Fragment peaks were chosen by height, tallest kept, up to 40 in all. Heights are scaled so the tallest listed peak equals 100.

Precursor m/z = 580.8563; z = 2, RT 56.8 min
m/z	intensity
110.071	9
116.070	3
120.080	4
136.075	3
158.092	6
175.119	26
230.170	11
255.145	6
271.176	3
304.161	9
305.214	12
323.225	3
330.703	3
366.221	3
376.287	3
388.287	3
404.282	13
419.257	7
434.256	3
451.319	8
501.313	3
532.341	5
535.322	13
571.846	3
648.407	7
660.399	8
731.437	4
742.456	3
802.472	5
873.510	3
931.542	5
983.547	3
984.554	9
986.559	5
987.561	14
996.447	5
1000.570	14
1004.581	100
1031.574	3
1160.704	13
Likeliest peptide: [+304.2071]-NLQAAALR
Est. probability: 99%
Modifications: a TMTpro tag on the N-terminus; Molecular formula: C44[13C]7H90N14[15N]2O14; Theoretical neutral mass: 1159.6998 Da; Intensity explained: 28%; Backbone bonds with an ion: 7 of 7; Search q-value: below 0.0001; Neutral mass: 1159.698 Da; Residues whose order the peaks leave open: none
Ion assignments: 158.09: y(1)-17 | 175.12: y(1) | 271.18: y(2)-17 | 305.21: cleaved tag | 419.26: b(1) | 501.31: y(5) | 532.34: b(2) | 571.85: precursor-18(2+) | 660.40: b(3) | 731.44: b(4) | 742.46: y(7) | 802.47: b(5) | 873.51: b(6) | 1160.70: precursor

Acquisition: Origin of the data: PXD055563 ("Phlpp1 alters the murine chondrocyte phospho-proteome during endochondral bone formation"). Material from Mus musculus was analysed. Proteolytic enzyme: trypsin. MS used: Orbitrap Fusion Lumos.